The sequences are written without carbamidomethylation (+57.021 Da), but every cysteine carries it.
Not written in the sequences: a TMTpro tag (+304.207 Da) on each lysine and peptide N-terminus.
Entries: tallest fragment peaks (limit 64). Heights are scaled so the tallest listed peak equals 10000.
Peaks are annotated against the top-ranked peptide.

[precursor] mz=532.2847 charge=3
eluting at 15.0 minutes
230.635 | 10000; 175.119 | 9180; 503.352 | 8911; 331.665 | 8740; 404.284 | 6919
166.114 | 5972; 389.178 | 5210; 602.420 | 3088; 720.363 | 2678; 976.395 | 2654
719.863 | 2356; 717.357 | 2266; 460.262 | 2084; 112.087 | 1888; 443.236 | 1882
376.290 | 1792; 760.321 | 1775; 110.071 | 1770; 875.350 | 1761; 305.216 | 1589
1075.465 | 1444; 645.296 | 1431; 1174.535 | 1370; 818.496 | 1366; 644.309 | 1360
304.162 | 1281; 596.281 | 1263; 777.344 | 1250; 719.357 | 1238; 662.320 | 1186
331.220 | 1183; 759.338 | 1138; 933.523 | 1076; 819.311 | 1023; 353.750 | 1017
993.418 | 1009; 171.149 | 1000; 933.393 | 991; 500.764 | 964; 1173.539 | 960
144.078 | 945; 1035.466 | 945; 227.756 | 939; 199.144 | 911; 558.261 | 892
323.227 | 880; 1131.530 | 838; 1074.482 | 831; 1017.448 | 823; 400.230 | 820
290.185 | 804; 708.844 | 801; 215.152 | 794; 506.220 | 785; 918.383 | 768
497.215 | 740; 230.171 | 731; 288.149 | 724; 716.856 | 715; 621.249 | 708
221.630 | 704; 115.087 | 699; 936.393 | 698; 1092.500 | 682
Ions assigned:
175.119  y1
331.220  y2
166.114  y2++
460.262  y3
230.635  y3++
288.149  y4++
662.320  y5
331.665  y5++
777.344  y6
389.178  y6++
993.418  y8
497.215  y8++
1092.500  y9
596.281  y10++
404.284  b1
503.352  b2
602.420  b3
818.496  b5
933.523  b6
443.236  y3-NH3
221.630  y3-H2O++
558.261  y4-NH3
644.309  y5-H2O
645.296  y5-NH3
759.338  y6-H2O
760.321  y6-NH3
875.350  y7-NH3
976.395  y8-NH3
1074.482  y9-H2O
1075.465  y9-NH3
1173.539  y10-H2O
1174.535  y10-NH3
376.290  a1
171.149  internal-VV-CO
199.144  internal-VV
112.087  immonium R-NH3
305.216  intact tag
Assignment: VVVTDDSDERR - 99%
Mods: only the fixed ones | Share of listed intensity explained: 77% | Bond coverage: 9 of 10 | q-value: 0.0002 | Protein: Myb-binding protein 1A (MYBBP1A, Q9BQG0) | Position in protein: 705-715 | Protein's organism: Homo sapiens | Neutral mass: 1593.832 Da | Stretches of unproven order: T4-D5

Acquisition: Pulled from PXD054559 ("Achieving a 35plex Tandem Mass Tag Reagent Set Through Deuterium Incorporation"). The biological source of the sample is Homo sapiens. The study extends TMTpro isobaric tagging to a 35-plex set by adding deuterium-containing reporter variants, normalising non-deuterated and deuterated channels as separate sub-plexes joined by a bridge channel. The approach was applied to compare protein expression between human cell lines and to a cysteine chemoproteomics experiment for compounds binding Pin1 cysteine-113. Experimental condition: material: cells. The peptides come from proteins digested with trypsin. These are HCD spectra.